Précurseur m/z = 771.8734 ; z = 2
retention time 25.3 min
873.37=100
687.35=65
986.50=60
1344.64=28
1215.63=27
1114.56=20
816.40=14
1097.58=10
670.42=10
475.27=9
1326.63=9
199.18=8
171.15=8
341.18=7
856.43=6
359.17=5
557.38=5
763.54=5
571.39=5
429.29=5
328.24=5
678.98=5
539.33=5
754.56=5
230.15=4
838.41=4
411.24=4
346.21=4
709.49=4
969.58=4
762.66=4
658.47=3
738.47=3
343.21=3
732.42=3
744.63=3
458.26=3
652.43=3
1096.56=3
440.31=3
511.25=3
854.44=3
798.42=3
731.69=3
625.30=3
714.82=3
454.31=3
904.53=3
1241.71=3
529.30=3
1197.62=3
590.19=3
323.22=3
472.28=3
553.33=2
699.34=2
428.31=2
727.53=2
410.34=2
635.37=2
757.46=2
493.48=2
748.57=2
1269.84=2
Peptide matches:
* VVETQLGEPDENGR - almost certain
Chemical formula: C63H103N19O26; Calculated monoisotopic mass: 1541.7322 Da; Precursor mass error: +0.1 ppm; Backbone bonds with an ion: 10 of 13; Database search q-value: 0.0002
Assignments: 171.15 is a2, 199.18 is b2, 346.21 is y3, 411.24 is b4-H2O, 429.29 is b4, 458.26 is y4-NH3, 475.27 is y4, 529.30 is a5, 539.33 is b5-H2O, 557.38 is b5, 590.19 is y5, 652.43 is b6-H2O, 670.42 is b6, 687.35 is y6, 709.49 is b7-H2O, 727.53 is b7, 798.42 is y7-H2O, 816.40 is y7, 838.41 is b8-H2O, 873.37 is y8, 986.50 is y9, 1096.56 is y10-H2O, 1097.58 is y10-NH3, 1114.56 is y10, 1215.63 is y11, 1326.63 is y12-H2O, 1344.64 is y12

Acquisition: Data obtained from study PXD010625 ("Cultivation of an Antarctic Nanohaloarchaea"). Conditions of this sample: run type: fraction series; organism: Candidatus Nanohaloarchaeum antarcticus with Halorubrum lacusprofundi (enrichment co-culture); material: cells (whole cell protein extract); extract: SDS-PAGE gel slice, in-gel trypsin digest; fraction: gel slice 52-95 kDa. The proteins were cleaved with trypsin. Analysis was carried out on Orbitrap Fusion Lumos. Fragment tolerance: 0.5 m/z.